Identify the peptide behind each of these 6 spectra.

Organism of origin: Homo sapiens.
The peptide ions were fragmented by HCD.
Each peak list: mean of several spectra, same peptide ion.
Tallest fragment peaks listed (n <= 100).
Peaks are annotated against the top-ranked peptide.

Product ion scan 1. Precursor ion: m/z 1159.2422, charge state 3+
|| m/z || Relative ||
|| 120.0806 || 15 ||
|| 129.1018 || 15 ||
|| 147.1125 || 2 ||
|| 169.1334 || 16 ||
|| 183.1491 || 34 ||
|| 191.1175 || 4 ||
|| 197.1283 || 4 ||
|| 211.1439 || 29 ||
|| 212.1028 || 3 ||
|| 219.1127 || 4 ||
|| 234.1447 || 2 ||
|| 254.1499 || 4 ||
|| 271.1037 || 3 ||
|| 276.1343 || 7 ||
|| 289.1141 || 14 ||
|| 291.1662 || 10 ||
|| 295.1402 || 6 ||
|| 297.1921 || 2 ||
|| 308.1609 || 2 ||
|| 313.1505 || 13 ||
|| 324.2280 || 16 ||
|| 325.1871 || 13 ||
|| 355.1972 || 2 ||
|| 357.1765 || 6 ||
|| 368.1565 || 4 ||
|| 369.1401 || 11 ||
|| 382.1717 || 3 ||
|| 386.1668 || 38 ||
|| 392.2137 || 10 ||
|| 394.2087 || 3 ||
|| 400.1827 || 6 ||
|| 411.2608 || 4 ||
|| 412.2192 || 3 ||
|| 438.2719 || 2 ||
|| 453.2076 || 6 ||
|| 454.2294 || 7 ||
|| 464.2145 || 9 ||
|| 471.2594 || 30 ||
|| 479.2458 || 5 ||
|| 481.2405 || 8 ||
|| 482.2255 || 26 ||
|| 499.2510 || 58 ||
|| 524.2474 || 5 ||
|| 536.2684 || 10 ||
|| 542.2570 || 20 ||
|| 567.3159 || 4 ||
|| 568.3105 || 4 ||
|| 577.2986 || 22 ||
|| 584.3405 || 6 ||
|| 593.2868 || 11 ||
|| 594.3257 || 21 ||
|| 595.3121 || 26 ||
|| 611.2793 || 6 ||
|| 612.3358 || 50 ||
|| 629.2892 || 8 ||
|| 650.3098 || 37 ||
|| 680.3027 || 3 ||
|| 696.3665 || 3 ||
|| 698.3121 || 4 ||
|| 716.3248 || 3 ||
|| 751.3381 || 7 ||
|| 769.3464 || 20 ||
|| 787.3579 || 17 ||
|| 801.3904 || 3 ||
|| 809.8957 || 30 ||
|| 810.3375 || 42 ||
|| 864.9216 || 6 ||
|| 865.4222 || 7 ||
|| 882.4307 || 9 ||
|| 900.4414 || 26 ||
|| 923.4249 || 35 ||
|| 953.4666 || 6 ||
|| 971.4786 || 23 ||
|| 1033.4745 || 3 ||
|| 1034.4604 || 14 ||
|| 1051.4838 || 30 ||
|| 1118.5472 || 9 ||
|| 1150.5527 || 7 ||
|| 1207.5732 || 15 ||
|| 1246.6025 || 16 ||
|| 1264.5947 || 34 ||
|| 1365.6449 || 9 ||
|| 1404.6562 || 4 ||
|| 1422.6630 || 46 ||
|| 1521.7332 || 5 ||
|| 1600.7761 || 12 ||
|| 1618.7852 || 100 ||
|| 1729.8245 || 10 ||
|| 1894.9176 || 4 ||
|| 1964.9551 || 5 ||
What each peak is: 147.1125: y1 +K, 234.1447: y2 +S, 291.1662: y3 +G, 392.2137: y4 +T, 479.2458: y5 +S, 536.2684: y6 +G, 593.2868: y7 +G, 650.3098: y8 +G, 810.3375: y9 +C(cam), 923.4249: y10 +L, 1051.4838: y11 +Q, 1150.5527: y12 +V, 1207.5732: y13 +G, 1264.5947: y14 +G, 1365.6449: y15 +T, 1422.6630: y16 +G, 1521.7332: y17 +V, 1618.7852: y18 +P, 809.8957: y18²⁺, 1964.9551: y21 +AFQ, 1118.5472: y24²⁺ +SAI, 289.1141: b3 +SSN, 386.1668: b4 +P, 499.2510: b5 +I, 612.3358: b6 +I, 129.1018: y1-H2O, 453.2076: y10-H2O²⁺, 1033.4745: y11-H2O, 1034.4604: y11-NH3, 1404.6562: y16-H2O, 1600.7761: y18-H2O, 801.3904: y18-NH3²⁺, 864.9216: y19-H2O²⁺, 271.1037: b3-H2O, 368.1565: b4-H2O, 369.1401: b4-NH3, 481.2405: b5-H2O, 482.2255: b5-NH3, 594.3257: b6-H2O, 595.3121: b6-NH3, 471.2594: a5, 584.3405: a6, 169.1334: internal PV-CO, 183.1491: internal PI-CO, 191.1175: internal AF-CO, 197.1283: internal PV, 211.1439: internal PI, 212.1028: internal NP, 219.1127: internal AF, 254.1499: internal PVG, 276.1343: internal FQ, 295.1402: internal PSQ-H2O, 313.1505: internal PSQ, 324.2280: internal PII, 325.1871: internal NPI, 355.1972: internal PVGT, 400.1827: internal PSQS, 411.2608: internal IIPS, 412.2192: internal SNPI, 438.2719: internal NPII, 542.2570: internal PSQSAA, 120.0806: imm F, 865.4222: y19-H2O²⁺ isotope
Top hit: SSNPIIPSQSAASSAIAFQPVGTGGVQLC(cam)GGGSTGSK, confident
Explained intensity: 81%; Source protein: Corneodesmosin (CDSN, Q15517); Organism: Homo sapiens

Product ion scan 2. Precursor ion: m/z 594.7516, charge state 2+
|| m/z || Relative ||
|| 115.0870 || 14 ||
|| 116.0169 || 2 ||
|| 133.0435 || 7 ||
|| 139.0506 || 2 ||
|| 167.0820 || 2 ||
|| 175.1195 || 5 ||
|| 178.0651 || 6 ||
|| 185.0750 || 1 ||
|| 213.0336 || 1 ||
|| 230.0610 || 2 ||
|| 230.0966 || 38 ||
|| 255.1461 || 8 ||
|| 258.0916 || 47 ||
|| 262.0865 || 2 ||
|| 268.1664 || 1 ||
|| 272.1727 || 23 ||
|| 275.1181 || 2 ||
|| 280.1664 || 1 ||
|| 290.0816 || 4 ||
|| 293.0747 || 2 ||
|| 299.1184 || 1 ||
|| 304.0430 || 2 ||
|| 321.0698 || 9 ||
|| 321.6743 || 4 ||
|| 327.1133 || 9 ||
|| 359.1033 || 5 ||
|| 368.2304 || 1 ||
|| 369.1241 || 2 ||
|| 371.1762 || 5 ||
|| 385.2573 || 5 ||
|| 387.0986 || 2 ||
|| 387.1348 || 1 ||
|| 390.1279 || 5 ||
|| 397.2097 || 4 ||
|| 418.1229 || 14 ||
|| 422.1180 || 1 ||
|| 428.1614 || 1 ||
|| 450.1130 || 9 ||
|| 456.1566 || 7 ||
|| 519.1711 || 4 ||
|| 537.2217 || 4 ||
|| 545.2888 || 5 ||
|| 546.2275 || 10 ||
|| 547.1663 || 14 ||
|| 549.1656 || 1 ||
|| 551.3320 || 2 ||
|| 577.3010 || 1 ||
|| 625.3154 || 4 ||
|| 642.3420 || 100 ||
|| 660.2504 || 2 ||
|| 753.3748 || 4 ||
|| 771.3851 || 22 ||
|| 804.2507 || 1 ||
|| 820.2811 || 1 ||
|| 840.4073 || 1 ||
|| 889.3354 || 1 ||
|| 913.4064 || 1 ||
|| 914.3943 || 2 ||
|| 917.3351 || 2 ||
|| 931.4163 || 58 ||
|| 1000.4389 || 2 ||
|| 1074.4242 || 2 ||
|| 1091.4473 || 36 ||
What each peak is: 175.1195: y1 +R, 272.1727: y2 +P, 385.2573: y3 +L, 545.2888: y4 +C(cam), 642.3420: y5 +P, 321.6743: y5²⁺, 771.3851: y6 +E, 931.4163: y7 +C(cam), 1091.4473: y8 +C(cam), 546.2275: y8²⁺, 258.0916: b2 +PC(cam), 418.1229: b3 +C(cam), 547.1663: b4 +E, 804.2507: b6 +PC(cam), 917.3351: b7 +L, 255.1461: y2-NH3, 368.2304: y3-NH3, 625.3154: y5-NH3, 753.3748: y6-H2O, 913.4064: y7-H2O, 914.3943: y7-NH3, 1074.4242: y8-NH3, 537.2217: y8-H2O²⁺, 230.0966: a2, 390.1279: a3, 519.1711: a4, 889.3354: a7, 262.0865: internal C(cam)E-CO, 290.0816: internal C(cam)E, 293.0747: internal C(cam)C(cam)-CO, 321.0698: internal C(cam)C(cam), 369.1241: internal C(cam)EP-H2O, 371.1762: internal PC(cam)L, 387.1348: internal C(cam)EP, 450.1130: internal C(cam)C(cam)E, 133.0435: imm C(cam)
Top hit: PC(cam)C(cam)EPC(cam)LPR, confident
Explained intensity: 86%

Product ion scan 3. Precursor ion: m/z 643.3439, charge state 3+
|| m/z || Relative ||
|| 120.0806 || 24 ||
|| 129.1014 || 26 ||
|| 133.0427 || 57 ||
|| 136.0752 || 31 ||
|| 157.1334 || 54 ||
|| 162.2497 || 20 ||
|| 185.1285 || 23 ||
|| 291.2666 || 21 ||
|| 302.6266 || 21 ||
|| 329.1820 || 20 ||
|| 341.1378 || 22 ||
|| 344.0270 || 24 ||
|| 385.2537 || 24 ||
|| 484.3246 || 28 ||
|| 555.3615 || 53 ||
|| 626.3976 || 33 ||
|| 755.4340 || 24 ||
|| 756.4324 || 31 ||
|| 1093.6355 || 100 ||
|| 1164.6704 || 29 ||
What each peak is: 385.2537: y3 +IPR, 484.3246: y4 +V, 555.3615: y5 +A, 626.3976: y6 +A, 755.4340: y7 +E, 1093.6355: y10 +PLQ, 1164.6704: y11 +A, 185.1285: b2 +AL, 157.1334: a2, 133.0427: imm C(cam)
Top hit: ALC(cam)PANHAPLQEAAVIPR, probable
Explained intensity: 64%; Source protein: Junction plakoglobin (JUP, P14923); Organism: Homo sapiens

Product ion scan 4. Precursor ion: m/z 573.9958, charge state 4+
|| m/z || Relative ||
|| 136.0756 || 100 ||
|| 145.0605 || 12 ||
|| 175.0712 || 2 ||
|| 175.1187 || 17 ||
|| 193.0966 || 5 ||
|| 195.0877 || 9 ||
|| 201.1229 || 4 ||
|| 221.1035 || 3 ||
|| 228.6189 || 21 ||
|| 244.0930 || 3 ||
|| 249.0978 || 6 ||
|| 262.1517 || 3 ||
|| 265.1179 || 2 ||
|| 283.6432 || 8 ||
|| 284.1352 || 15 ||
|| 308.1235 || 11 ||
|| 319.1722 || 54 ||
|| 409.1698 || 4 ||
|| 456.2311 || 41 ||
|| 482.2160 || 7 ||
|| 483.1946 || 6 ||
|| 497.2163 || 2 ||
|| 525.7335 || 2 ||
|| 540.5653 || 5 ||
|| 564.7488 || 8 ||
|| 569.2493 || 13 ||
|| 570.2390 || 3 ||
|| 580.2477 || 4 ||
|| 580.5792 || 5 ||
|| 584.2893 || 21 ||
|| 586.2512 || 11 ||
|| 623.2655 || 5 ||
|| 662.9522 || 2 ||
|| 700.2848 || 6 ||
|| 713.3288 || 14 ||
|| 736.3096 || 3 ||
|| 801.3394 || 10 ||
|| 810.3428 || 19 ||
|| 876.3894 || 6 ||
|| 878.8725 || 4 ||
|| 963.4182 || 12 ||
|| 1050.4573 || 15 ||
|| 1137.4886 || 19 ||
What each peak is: 175.1187: y1 +R, 262.1517: y2 +S, 319.1722: y3 +G, 456.2311: y4 +H, 228.6189: y4²⁺, 584.2893: y5 +Q, 713.3288: y6 +E, 876.3894: y7 +Y, 963.4182: y8 +S, 482.2160: y8²⁺, 1050.4573: y9 +S, 525.7335: y9²⁺, 1137.4886: y10 +S, 569.2493: y10²⁺, 810.3428: y16²⁺, 540.5653: y16³⁺, 878.8725: y17²⁺ +H, 586.2512: y17³⁺, 497.2163: y19⁴⁺ +TQ, 145.0605: b2 +SG, 308.1235: b3 +Y, 409.1698: b4 +T, 283.6432: y5-H2O²⁺, 284.1352: y5-NH3²⁺, 700.2848: b15-H2O²⁺, 175.0712: internal SS, 195.0877: internal HG, 265.1179: internal YT, 136.0756: imm Y
Top hit: SGYTQHGSGSGHSSSYEQHGSR, confident
Explained intensity: 87%; Source protein: Hornerin (HRNR, Q86YZ3); Organism: Homo sapiens

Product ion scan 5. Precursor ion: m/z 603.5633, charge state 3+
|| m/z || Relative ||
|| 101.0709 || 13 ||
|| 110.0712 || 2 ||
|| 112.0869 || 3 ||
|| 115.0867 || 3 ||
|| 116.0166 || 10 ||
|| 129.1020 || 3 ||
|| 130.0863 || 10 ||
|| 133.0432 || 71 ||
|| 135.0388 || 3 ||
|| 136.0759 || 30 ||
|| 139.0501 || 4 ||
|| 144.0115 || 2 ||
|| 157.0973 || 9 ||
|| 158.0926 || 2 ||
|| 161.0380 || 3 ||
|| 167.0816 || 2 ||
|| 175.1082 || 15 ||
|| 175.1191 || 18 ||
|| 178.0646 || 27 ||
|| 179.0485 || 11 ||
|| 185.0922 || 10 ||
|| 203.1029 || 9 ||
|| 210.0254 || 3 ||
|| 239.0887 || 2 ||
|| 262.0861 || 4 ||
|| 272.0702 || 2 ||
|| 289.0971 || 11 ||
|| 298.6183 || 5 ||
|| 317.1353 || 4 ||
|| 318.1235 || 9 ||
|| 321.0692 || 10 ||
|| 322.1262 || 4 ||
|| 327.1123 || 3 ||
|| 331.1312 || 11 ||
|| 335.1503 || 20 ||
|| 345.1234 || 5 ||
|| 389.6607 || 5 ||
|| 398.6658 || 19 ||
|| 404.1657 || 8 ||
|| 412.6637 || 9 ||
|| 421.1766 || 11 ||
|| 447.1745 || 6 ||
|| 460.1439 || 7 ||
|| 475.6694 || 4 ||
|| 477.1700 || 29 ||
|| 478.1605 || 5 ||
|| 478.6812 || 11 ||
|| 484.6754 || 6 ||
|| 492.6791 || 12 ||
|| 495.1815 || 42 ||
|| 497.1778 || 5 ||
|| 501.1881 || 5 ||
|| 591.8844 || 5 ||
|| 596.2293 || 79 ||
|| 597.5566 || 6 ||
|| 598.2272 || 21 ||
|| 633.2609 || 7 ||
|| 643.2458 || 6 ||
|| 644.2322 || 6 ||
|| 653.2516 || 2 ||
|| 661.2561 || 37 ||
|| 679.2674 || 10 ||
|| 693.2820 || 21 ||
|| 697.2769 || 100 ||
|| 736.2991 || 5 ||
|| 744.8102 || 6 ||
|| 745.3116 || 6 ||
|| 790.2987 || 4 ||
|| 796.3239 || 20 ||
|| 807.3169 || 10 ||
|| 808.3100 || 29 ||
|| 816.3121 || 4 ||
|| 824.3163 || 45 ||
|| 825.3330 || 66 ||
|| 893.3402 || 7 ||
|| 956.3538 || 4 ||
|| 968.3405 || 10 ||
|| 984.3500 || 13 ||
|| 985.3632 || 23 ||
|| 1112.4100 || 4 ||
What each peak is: 175.1191: y1 +R, 335.1503: y2 +C(cam), 495.1815: y3 +C(cam), 596.2293: y4 +T, 298.6183: y4²⁺, 697.2769: y5 +T, 825.3330: y6 +Q, 985.3632: y7 +C(cam), 744.8102: y11²⁺, 321.0692: b2 +C(cam)C(cam), 477.1700: b3 +R, 239.0887: b3²⁺, 661.2561: b5 +PS, 331.1312: b5²⁺, 824.3163: b6 +Y, 412.6637: b6²⁺, 984.3500: b7 +C(cam), 492.6791: b7²⁺, 1112.4100: b8 +Q, 158.0926: y1-NH3, 317.1353: y2-H2O, 318.1235: y2-NH3, 679.2674: y5-H2O, 808.3100: y6-NH3, 404.1657: y6-H2O²⁺, 968.3405: y7-NH3, 484.6754: y7-NH3²⁺, 736.2991: y11-NH3²⁺, 816.3121: y12-NH3²⁺, 460.1439: b3-NH3, 643.2458: b5-H2O, 644.2322: b5-NH3, 322.1262: b5-H2O²⁺, 598.2272: b9-H2O²⁺, 133.0432: a1, 633.2609: a5, 796.3239: a6, 956.3538: a7, 597.5566: precursor-H2O³⁺, 157.0973: internal PS-CO, 167.0816: internal PS-H2O, 175.1082: internal TT-CO, 185.0922: internal PS, 203.1029: internal TT, 262.0861: internal TC(cam), 289.0971: internal C(cam)Q, 101.0709: imm Q, 112.0869: imm R-NH3, 136.0759: imm Y, 745.3116: y11²⁺ isotope
Top hit: C(cam)C(cam)RPSYC(cam)QTTC(cam)C(cam)R, confident
Explained intensity: 81%; Source protein: Keratin-associated protein 4-4 (KRTAP4-4, Q9BYR3); Organism: Homo sapiens

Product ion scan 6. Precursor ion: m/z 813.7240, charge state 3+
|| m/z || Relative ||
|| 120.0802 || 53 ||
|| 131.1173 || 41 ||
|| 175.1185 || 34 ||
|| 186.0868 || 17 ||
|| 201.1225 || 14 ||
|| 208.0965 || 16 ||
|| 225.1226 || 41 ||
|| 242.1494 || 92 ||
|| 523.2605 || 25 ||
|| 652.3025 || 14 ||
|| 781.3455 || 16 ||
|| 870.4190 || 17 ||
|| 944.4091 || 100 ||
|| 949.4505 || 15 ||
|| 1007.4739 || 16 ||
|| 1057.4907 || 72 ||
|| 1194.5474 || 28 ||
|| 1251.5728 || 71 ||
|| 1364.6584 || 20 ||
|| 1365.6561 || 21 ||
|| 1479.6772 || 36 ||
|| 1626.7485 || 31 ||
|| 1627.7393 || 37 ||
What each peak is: 175.1185: y1 +R, 523.2605: y4 +YQG, 652.3025: y5 +E, 781.3455: y6 +E, 944.4091: y7 +Y, 1057.4907: y8 +L, 1194.5474: y9 +H, 1251.5728: y10 +G, 1364.6584: y11 +L, 1479.6772: y12 +D, 1626.7485: y13 +F, 870.4190: y14²⁺ +I, 949.4505: y16²⁺ +SA, 242.1494: b2 +LQ, 225.1226: b2-NH3, 186.0868: internal QG, 120.0802: imm F, 1365.6561: y11 isotope, 1627.7393: y13 isotope
Top hit: LQGQDSAIFDLGHLYEEYQGR, confident
Explained intensity: 89%; Source protein: Keratin, type II cytoskeletal 80 (KRT80, Q6KB66); Organism: Homo sapiens